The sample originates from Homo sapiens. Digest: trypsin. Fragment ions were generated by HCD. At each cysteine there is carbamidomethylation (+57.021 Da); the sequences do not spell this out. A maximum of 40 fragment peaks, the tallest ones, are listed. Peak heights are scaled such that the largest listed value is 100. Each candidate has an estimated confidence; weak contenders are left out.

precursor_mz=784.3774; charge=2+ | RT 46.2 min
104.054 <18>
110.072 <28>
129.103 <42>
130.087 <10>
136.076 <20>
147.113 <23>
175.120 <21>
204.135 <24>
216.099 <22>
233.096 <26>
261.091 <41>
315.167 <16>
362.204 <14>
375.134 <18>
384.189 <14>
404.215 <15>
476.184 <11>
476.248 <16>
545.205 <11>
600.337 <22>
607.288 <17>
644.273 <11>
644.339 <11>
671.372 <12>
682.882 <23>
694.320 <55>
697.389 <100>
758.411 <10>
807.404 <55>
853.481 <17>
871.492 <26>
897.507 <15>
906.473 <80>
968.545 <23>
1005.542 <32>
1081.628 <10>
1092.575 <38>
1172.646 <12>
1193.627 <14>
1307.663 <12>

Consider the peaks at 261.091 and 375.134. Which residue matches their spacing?
The observed gap, 114.043, agrees with the residue mass of asparagine (N), 114.043.

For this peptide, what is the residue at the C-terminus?
Lysine, symbol K.

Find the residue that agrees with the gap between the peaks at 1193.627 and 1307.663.
The gap equals 114.036 and corresponds to asparagine (N), which has a residue mass of 114.043.

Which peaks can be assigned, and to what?
y1 147.113
y3 362.204
y4 476.248
y5 607.288
y6 694.320
y7 807.404
y8 906.473
y9 1005.542
y10 1092.575
y11 1193.627
y12 1307.663
b2 261.091
b3 375.134
b4 476.184
y1-H2O 129.103
y1-NH3 130.087
b5-H2O 545.205
b6-H2O 644.273
a2 233.096
int(NT) 216.099
immonium M 104.054

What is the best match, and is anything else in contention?
MENTSVVLSMNSQK (near certain)
Probably co-isolated: KADTALASIPPVAEGK, charge 2, m/z 784.44; its peaks: y2 204.135, b3 315.167, y4 404.215, b6 600.337, b7 671.372, y7 697.389, b8 758.411, b9 871.492, y9 897.507, b10 968.545, y11 1081.628